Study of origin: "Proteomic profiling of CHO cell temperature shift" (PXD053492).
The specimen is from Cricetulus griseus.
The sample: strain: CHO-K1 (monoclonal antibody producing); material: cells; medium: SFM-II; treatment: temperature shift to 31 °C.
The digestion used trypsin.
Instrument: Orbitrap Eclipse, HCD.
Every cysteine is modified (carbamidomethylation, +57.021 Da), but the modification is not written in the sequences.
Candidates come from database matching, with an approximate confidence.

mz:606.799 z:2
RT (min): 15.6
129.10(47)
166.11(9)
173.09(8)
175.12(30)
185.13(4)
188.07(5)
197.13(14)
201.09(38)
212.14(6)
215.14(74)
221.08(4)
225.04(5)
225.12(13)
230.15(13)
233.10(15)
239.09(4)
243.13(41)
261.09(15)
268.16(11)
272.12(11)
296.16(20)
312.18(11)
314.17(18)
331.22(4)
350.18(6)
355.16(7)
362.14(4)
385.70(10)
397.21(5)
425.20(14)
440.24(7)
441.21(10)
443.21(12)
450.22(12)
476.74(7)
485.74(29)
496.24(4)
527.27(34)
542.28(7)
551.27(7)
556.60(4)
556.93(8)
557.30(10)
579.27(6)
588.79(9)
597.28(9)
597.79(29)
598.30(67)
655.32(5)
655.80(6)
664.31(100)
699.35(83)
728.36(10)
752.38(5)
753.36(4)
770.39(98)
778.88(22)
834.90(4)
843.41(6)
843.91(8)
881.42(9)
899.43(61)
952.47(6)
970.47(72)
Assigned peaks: 770.39 -> y7, 699.35 -> y6, 215.14 -> a2, 970.47 -> y9, 598.30 -> y5, 899.43 -> y8, 243.13 -> b2, 201.09 -> internal AE, 527.27 -> y4, 175.12 -> y1, 597.79 -> precursor-H2O++, 485.74 -> y9++, 296.16 -> b3-H2O, 314.17 -> b3, 425.20 -> b4-H2O, 225.12 -> b2-H2O, 443.21 -> b4, 450.22 -> y8++, 312.18 -> y2, 272.12 -> internal AEA, 385.70 -> y7++, 441.21 -> y8-H2O++, 597.28 -> b6-H2O, 881.42 -> y8-H2O, 173.09 -> internal AT, 476.74 -> y9-H2O++, 440.24 -> y3, 542.28 -> y10++, 350.18 -> y6++, 752.38 -> y7-H2O, 185.13 -> internal LA, 753.36 -> y7-NH3, 496.24 -> b5-H2O
Rank 1: ELAEATASQHR (99%)
PTMs: none; Intensity explained: 69%; Backbone bonds with an ion: 10 of 10; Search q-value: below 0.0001; Residues the ladder does not order: none